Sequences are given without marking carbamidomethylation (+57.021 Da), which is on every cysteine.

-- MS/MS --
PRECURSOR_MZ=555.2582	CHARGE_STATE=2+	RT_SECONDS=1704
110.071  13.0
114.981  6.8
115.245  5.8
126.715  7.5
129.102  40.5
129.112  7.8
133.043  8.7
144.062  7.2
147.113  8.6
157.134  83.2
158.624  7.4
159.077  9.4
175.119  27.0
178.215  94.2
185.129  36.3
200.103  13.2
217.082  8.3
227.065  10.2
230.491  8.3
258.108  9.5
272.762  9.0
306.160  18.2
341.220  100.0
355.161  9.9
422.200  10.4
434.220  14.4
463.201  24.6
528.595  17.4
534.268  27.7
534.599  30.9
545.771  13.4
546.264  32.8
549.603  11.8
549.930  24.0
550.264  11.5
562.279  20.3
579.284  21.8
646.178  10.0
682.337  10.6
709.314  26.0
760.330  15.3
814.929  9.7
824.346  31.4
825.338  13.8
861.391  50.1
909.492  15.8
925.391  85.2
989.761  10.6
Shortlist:
  ALTDM[+15.9949]QQMR 99%
Formula: C43H76N14O16S2
Calculated mass: 1108.5005 Da
Error: +1.2 ppm
Explained intensity: 39%
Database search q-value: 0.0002
Explained peaks: 157.134 -> a(2) | 175.119 -> y(1) | 185.129 -> b(2) | 306.160 -> y(2) | 355.161 -> y(5)^2+ | 434.220 -> y(3) | 463.201 -> y(7)^2+ | 562.279 -> y(4) | 709.314 -> y(5) | 824.346 -> y(6) | 861.391 -> y(7)-CH4SO | 925.391 -> y(7)

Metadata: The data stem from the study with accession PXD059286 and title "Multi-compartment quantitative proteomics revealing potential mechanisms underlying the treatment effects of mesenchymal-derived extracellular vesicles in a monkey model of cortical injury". The sample was obtained from Macaca mulatta. Proteolysis was carried out with trypsin. The peptide ions were fragmented by HCD; the mass spectrometer was Orbitrap Fusion Lumos.